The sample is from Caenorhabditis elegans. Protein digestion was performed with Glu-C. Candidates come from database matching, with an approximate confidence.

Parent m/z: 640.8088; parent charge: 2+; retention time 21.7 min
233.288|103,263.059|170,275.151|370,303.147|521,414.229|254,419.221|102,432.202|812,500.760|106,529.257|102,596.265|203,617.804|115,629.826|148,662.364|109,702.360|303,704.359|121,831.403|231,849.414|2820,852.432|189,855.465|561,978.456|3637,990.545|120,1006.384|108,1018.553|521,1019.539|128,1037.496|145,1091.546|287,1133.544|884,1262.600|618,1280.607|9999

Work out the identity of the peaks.
596.265,y(5)
849.414,y(7)
978.456,y(8)
1091.546,y(9)
529.257,b(4)
855.465,b(7)
1018.553,b(8)
1133.544,b(9)
831.403,y(7)-H2O
500.760,b(8)-H2O++
990.545,a(8)
702.360,int PRGIYD

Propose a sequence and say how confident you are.
[Acetyl]-FIEPRGIYDE - 0.85

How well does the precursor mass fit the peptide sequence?
The error is -4.2 ppm, given a calculated m/z of 640.8115.

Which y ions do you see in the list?
y5, y7, y8 and y9.

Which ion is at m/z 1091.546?
The peak at m/z 1091.546 comes from y(9), that is, the last 9 residues (IEPRGIYDE), charge 1+.